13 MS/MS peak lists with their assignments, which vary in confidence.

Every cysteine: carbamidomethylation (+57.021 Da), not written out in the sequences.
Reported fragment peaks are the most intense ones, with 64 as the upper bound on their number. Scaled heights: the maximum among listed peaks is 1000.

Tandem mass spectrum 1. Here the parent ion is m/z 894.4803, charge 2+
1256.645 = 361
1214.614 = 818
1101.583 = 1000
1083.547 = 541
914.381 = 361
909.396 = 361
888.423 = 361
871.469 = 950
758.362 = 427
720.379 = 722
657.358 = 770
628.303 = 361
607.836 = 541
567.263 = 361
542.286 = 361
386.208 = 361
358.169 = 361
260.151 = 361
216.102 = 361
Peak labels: 871.469 b8 | 1214.614 b11 | 1083.547 b10-H2O | 758.362 b7
Ranked matches:
  QASITQELTEIVSGAAAV: 60%
  something unlisted: 40%

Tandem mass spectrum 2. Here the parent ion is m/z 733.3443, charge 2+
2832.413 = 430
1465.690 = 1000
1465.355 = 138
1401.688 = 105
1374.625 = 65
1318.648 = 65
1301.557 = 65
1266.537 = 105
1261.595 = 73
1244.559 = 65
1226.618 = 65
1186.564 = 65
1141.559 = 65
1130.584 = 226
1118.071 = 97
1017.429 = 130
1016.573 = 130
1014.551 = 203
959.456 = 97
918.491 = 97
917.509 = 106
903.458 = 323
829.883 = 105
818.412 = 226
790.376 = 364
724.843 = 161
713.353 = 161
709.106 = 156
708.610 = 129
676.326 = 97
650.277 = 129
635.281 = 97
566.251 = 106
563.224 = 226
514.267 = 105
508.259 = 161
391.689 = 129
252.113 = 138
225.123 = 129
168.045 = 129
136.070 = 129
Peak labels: 1465.690 parent | 790.376 y7 | 903.458 y8 | 563.224 b5 | 1130.584 y10 | 724.843 parent-NH3²⁺ | 676.326 b6 | 1318.648 y12
Ranked matches:
  M(+15.99)GMNIINDDITGR: 75%
  MGM(+15.99)NIINDDITGR: 15%
The doubt is over which residue is modified.
Organism: Escherichia coli

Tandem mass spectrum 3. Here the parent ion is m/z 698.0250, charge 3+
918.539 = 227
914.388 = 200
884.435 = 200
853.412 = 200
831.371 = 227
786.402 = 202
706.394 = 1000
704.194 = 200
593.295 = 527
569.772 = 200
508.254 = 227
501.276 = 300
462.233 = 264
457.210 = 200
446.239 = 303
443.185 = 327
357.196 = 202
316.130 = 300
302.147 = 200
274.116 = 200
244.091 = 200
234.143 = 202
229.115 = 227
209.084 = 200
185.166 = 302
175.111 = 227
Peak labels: 706.394 y6 | 593.295 y5 | 443.185 b4 | 446.239 y4 | 316.130 int. PMS | 831.371 b8 | 918.539 y8
Ranked matches:
  (-17.03)-QYAPMSVAQQSLVLFAAER: 90%
Cleavages seen: 6 of 18; Organism: Escherichia coli; Order not shown by the fragments: Q1-P4, M5-A8, Q9-S11, L12-V13, A16-R19

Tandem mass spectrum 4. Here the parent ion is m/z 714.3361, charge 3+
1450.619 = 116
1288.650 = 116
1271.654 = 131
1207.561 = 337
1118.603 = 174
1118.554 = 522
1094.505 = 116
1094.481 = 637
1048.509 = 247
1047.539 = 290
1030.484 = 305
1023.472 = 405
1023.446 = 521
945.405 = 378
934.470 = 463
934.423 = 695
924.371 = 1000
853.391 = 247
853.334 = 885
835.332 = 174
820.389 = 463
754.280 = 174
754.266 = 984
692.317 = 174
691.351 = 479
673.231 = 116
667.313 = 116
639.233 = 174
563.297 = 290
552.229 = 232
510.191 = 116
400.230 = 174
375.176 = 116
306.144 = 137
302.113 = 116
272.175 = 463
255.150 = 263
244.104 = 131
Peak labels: 924.371 b9 | 754.266 b7 | 853.334 b8 | 934.423 y7 | 1094.481 b11 | 1118.554 y9 | 1023.446 b10 | 691.351 y5 | 272.175 y2 | 820.389 y6 | 1207.561 b12 | 1030.484 y8-NH3 | 1047.539 y8 | 563.297 y4 | 255.150 y2-NH3 | 400.230 y3 | 639.233 b6 | 835.332 b8-H2O | 1271.654 y11-NH3 | 510.191 b5 | 1288.650 y11 | 1450.619 b14
Ranked matches:
  HDGEAEDVAVALNEQYQPR: 99%
Cleavages seen: 13 of 18; Organism: Escherichia coli; Order not shown by the fragments: H1-A5, P18-R19

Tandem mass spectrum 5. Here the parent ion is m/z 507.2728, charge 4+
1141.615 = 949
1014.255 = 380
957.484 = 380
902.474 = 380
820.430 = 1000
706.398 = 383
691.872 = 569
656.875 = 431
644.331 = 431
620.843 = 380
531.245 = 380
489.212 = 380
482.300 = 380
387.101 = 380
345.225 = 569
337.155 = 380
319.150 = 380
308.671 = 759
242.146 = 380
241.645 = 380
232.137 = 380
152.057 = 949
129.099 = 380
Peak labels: 820.430 y7 | 1141.615 y10 | 345.225 y3 | 691.872 y13²⁺ | 644.331 b6 | 232.137 y2 | 241.645 y4²⁺ | 319.150 b3-H2O | 531.245 b5 | 620.843 y11²⁺ | 957.484 y8
Ranked matches:
  AHQHGIAAVALHNSHHIGR: 99%
Cleavages seen: 9 of 18; Order not shown by the fragments: A1-G5, A10-L11, N13-H15, G18-R19

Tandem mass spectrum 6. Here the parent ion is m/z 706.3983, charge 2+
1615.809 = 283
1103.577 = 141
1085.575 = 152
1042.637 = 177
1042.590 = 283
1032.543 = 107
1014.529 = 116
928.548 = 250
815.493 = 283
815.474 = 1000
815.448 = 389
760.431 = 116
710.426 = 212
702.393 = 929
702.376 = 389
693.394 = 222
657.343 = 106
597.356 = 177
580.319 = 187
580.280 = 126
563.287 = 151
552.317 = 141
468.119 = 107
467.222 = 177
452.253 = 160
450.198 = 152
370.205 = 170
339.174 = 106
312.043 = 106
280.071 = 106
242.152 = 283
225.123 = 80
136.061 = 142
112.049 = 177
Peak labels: 815.448 y7 | 242.152 b2 | 928.548 y8 | 597.356 b5 | 225.123 b2-NH3
Ranked matches:
  QLELLDANAIRR: 90%
Cleavages seen: 3 of 11; Organism: Escherichia coli; Order not shown by the fragments: Q1-L2, E3-L4, D6-R12

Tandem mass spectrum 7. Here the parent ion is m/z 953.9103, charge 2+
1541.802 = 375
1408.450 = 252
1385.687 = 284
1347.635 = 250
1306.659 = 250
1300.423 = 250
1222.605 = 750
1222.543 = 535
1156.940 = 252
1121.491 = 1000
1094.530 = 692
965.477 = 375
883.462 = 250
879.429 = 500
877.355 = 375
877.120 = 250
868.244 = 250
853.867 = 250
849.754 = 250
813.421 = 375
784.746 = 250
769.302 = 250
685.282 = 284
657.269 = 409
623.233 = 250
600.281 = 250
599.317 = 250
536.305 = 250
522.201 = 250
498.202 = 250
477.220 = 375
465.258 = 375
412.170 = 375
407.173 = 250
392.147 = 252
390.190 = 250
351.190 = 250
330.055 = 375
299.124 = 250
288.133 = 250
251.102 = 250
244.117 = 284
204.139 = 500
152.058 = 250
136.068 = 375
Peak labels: 1121.491 y11 | 1222.543 y12 | 407.173 b3 | 522.201 b4
Ranked matches:
  WGYDYTGNADNNANFGK: 90%
Cleavages seen: 4 of 16; Organism: Escherichia coli; Order not shown by the fragments: W1-Y3, G7-K17

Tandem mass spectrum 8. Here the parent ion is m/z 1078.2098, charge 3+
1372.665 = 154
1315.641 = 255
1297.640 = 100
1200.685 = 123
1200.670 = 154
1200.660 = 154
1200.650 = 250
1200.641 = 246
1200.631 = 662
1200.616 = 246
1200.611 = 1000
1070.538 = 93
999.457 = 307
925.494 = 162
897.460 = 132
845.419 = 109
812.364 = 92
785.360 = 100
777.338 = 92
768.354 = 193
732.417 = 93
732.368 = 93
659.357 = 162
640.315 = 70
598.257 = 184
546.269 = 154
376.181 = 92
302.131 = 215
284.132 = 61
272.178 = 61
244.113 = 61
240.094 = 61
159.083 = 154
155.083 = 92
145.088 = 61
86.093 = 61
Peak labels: 1200.611 y11 | 1315.641 b12 | 598.257 int. PGENAE | 659.357 b6 | 546.269 b5 | 1372.665 b13 | 845.419 b8 | 1297.640 b12-H2O | 732.417 y6 | 155.083 b2-H2O | 284.132 b3-H2O
Ranked matches:
  TAEMLLGEQENVGWIDFVPGENAETLIEK: 90%
Cleavages seen: 7 of 28; Organism: Escherichia coli; Order not shown by the fragments: T1-L5, G7-E8, Q9-V12, W14-V18, P19-A23, E24-K29

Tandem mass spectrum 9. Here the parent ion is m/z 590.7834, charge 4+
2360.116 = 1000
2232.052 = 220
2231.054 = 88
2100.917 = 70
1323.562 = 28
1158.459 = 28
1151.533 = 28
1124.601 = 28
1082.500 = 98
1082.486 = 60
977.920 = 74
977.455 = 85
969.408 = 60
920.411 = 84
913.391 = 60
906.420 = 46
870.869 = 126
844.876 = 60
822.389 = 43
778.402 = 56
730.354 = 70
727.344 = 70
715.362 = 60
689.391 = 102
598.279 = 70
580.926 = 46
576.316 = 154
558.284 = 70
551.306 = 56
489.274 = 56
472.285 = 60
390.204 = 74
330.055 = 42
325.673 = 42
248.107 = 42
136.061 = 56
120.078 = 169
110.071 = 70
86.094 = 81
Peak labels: 2360.116 parent | 2232.052 y18 | 870.869 b15²⁺ | 920.411 b16²⁺ | 86.094 imm(L/I) | 110.071 imm(H) | 727.344 y12²⁺ | 2100.917 b18 | 778.402 b7 | 580.926 b15³⁺
Ranked matches:
  GAHQRLDEGCTERDDVNFLK: 90%
Cleavages seen: 6 of 19; Organism: Escherichia coli; Order not shown by the fragments: G1-A2, H3-D7, G9-D15, N17-F18, L19-K20

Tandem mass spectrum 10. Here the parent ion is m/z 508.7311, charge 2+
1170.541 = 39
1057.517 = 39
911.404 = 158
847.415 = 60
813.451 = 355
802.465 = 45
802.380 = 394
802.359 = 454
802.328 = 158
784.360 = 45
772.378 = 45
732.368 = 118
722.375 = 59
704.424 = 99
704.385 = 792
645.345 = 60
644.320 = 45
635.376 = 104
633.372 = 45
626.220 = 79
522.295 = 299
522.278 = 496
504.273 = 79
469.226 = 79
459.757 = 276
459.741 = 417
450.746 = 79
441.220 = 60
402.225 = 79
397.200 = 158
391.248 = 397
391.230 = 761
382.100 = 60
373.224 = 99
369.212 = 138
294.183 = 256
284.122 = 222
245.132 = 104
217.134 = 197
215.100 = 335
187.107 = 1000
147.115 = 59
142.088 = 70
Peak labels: 187.107 a2 | 704.385 y6-H3PO4 | 391.230 y3 | 522.278 y4 | 802.359 y6 | 459.741 parent-H3PO4²⁺ | 215.100 b2 | 294.183 y2 | 284.122 b3-H3PO4 | 245.132 int. IM | 373.224 y3-H2O | 402.225 y7-H3PO4²⁺ | 626.220 b5 | 382.100 b3 | 147.115 y1 | 772.378 b7-H3PO4 | 784.360 y6-H2O
Ranked matches:
  DVS(+79.97)IMPFK: 99%
Cleavages seen: 6 of 7; Organism: Escherichia coli; Order not shown by the fragments: D1-V2

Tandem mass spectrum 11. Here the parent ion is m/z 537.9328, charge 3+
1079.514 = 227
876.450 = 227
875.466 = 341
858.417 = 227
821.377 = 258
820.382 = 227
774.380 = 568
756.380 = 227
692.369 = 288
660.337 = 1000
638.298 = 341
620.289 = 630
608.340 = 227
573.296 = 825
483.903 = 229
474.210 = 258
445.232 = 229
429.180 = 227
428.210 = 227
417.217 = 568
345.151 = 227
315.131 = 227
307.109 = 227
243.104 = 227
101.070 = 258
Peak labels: 660.337 y6 | 620.289 b5-H2O | 417.217 y3 | 774.380 y7 | 638.298 b5 | 101.070 a1 | 821.377 b7-NH3 | 756.380 y7-H2O | 858.417 y8-NH3
Ranked matches:
  QNTFFVTNSGVQNR: 90%
Cleavages seen: 4 of 13; Organism: Escherichia coli; Order not shown by the fragments: Q1-F5, V6-T7, S9-V11, Q12-R14

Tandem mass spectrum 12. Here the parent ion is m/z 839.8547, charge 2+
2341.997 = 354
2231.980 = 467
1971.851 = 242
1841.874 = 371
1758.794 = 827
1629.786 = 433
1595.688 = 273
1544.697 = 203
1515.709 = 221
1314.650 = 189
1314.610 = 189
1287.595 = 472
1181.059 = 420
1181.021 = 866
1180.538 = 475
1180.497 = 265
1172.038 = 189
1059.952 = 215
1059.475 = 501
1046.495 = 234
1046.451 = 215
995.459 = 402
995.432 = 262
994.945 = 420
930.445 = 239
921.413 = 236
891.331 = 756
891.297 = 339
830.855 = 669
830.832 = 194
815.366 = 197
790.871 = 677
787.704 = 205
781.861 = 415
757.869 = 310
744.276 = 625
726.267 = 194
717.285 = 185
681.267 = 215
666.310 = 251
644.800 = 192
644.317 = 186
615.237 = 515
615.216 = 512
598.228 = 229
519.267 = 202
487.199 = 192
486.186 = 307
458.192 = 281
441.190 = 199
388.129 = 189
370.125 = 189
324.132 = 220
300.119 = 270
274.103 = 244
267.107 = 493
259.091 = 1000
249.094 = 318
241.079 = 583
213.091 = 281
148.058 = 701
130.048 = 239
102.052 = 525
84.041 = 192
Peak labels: 790.871 parent-H3PO4²⁺ | 830.855 parent-H2O²⁺ | 267.107 b2 | 249.094 b2-H2O | 666.310 y6-H3PO4 | 598.228 b5-H2O | 324.132 b3 | 1046.451 y9-NH3 | 519.267 y5-H3PO4 | 487.199 b4 | 1314.610 y12-H3PO4 | 717.285 b6
Ranked matches:
  EHGYETVVM(+15.99)GAS(+79.97)FR: 90%
Cleavages seen: 4 of 13; Organism: Escherichia coli; Order not shown by the fragments: E1-H2, E5-T6, V7-R14

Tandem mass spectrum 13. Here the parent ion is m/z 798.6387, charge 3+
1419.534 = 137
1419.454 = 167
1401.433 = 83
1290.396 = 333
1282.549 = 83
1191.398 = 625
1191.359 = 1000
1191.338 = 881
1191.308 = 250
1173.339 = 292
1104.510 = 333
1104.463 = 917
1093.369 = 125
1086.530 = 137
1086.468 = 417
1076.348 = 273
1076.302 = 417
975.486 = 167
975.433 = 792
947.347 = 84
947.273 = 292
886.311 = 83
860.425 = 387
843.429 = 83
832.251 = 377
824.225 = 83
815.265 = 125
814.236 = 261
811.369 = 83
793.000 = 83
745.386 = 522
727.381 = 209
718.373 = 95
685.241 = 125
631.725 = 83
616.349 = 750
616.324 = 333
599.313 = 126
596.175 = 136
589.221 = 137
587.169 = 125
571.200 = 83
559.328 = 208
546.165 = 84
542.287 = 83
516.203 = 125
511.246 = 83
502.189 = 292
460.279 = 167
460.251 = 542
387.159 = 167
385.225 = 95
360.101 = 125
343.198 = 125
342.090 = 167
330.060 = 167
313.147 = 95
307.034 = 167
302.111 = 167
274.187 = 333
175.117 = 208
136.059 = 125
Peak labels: 1104.463 y10 | 1191.338 b9 | 975.433 y9 | 616.349 y6 | 460.251 y4 | 745.386 y7 | 1076.302 b8 | 1086.468 y10-H2O | 860.425 y8 | 832.251 b6 | 274.187 y2 | 1290.396 b10 | 502.189 b4 | 947.273 b7 | 1173.339 b9-H2O | 814.236 b6-H2O | 727.381 y7-H2O | 175.117 y1 | 559.328 y5 | 1419.454 b11 | 342.090 int. DED-H2O | 387.159 b3 | 589.221 b5 | 596.175 b9²⁺ | 599.313 y6-NH3 | 360.101 int. DED | 587.169 b9-H2O²⁺ | 385.225 y3-H2O | 542.287 y5-NH3 | 571.200 b5-H2O | 1401.433 b11-H2O
Ranked matches:
  RDDDSY(+79.97)DEDVEDDEGVGEVR: 85%
  RDDDS(+79.97)YDEDVEDDEGVGEVR: 10%
The doubt is over which residue is modified.
Cleavages seen: 16 of 19; Organism: Escherichia coli; Order not shown by the fragments: R1-D3, G17-E18

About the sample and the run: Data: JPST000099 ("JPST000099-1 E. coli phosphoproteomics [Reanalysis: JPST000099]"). This sample is of Escherichia coli origin. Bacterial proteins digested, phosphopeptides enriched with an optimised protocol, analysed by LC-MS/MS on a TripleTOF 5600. Digestion was done with trypsin. The instrument used was TripleTOF 5600.